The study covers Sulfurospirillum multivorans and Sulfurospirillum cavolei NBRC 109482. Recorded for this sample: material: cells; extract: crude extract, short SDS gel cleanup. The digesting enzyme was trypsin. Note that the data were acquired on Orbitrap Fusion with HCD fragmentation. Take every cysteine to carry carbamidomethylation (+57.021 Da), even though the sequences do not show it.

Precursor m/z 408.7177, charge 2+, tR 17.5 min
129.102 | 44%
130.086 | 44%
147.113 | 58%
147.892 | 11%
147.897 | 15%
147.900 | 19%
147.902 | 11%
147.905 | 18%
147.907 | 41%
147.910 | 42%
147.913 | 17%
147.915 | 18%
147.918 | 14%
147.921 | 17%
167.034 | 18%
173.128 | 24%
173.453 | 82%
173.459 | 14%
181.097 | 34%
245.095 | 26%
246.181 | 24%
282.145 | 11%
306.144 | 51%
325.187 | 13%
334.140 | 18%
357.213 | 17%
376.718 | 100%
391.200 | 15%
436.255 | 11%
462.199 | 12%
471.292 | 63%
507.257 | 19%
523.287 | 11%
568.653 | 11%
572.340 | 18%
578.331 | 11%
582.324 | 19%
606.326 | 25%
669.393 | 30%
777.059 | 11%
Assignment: M(ox)PTPQVK, probability 99%
Modifications: oxidation on M1; Calculated monoisotopic mass: 815.4211 Da; Cleavages seen: 5 of 6; Protein match: Protease (SMUL_2671, A0AA86AQF8); Position in protein: 274-280; Order taken from the database: P4-Q5
Ion assignments: {"y1-H2O": 129.102, "y1-NH3": 130.086, "y1": 147.113, "b2-CH4SO": 181.097, "b2": 245.095, "y2": 246.181, "b3-CH4SO": 282.145, "internal PQV": 325.187, "y3-NH3": 357.213, "precursor-CH4SO²⁺": 376.718, "y4": 471.292, "b5-CH4SO": 507.257, "internal PTPQV": 523.287, "y5": 572.340, "b6-CH4SO": 606.326, "y6": 669.393}